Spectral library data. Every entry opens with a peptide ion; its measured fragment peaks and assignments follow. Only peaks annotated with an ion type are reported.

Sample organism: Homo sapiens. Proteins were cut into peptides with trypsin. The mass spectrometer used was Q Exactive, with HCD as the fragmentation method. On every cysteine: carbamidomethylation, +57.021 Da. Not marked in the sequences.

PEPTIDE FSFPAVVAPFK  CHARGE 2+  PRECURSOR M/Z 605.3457
84.083 | 3 imm K-17
120.082 | 100 imm F
129.104 | 6 y1-18
130.088 | 4 y1-17
141.104 | 5 PA-28 internal
147.113 | 6 y1
169.100 | 13 PA internal
207.116 | 10 a2
217.100 | 6 b2-18
235.112 | 11 b2
245.131 | 3 FP internal
268.169 | 6 PAV internal
364.173 | 6 b3-18
391.238 | 23 y3
414.759 | 25 y8^2+
438.275 | 6 PAVVA internal
462.282 | 12 y4
561.340 | 10 y5
660.421 | 9 y6
731.450 | 11 y7
828.505 | 38 y8
975.562 | 5 y9
1062.608 | 3 y10
Certainty: near certain, 99%

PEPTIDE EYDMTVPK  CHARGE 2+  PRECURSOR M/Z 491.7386
70.066 | 33 imm P
72.082 | 43 imm V
74.061 | 8 imm T
84.045 | 18 imm E-18
84.082 | 18 imm K-17
88.040 | 10 imm D
101.108 | 4 imm K
102.056 | 28 a1
104.054 | 11 imm M
129.104 | 37 y1-18
130.088 | 9 y1-17
136.077 | 37 imm Y
147.115 | 23 y1
226.159 | 12 y2-18
244.169 | 100 y2
265.121 | 20 a2
275.105 | 11 b2-18
330.115 | 11 DMT-18 internal
343.238 | 9 y3
348.129 | 6 DMT internal
390.135 | 14 b3-18
444.285 | 9 y4
575.326 | 7 y5
622.223 | 4 b5-18
690.362 | 15 y6
Certainty: near certain, 99%

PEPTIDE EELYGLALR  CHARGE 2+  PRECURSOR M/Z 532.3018
84.046 | 9 imm E-18
86.097 | 100 imm L/I
102.056 | 10 a1
136.077 | 32 imm Y
175.121 | 13 y1
231.100 | 7 a2
241.087 | 5 b2-18
259.095 | 13 b2
354.171 | 4 b3-18
529.349 | 31 y5
692.418 | 22 y6
805.500 | 10 y7
Certainty: near certain, 98%